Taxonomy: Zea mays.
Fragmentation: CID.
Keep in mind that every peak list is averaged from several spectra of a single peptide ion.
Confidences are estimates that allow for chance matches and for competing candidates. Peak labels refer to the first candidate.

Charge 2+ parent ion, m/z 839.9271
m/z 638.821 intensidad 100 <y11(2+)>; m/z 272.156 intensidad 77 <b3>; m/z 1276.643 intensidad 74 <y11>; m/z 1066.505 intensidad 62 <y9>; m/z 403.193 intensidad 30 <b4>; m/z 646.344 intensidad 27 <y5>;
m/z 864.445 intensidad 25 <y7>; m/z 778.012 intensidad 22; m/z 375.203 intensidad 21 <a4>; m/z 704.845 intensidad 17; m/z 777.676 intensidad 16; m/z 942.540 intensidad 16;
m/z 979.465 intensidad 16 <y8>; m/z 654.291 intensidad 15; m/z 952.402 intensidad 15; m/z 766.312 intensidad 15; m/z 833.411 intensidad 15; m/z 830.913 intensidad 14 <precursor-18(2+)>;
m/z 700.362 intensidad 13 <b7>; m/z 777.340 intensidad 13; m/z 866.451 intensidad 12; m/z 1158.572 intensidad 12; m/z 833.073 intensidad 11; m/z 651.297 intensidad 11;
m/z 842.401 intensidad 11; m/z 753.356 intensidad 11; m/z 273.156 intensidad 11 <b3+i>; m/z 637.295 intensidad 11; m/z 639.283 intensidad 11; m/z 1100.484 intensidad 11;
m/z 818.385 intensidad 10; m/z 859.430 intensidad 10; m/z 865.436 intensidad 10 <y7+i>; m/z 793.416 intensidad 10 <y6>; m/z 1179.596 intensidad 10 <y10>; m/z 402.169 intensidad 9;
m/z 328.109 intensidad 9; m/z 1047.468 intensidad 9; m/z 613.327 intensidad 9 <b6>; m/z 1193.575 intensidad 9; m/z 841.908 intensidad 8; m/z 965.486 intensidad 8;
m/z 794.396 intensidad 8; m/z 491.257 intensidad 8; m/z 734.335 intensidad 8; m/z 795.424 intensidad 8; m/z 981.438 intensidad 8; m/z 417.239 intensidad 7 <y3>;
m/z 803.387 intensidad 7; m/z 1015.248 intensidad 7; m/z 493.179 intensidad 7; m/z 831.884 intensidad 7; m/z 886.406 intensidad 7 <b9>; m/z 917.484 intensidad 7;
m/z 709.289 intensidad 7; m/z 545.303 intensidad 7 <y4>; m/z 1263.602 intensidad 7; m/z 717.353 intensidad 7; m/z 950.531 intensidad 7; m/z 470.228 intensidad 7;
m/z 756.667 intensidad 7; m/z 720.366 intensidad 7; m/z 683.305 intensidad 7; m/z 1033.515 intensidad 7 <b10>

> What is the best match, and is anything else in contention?
TLGMPISDAFTQIER
Reliability: secure, 99%

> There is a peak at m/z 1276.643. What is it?
That's y11 at m/z 1276.643, in other words the last 11 residues (PISDAFTQIER), charge 1+.

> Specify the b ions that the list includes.
b3, b4, b6, b7, b9 and b10.

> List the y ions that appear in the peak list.
y3, y4, y5, y6, y7, y8, y9, y10 and y11.

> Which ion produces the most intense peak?
m/z 638.821 = y11(2+); the last 11 residues (PISDAFTQIER), charge 2+.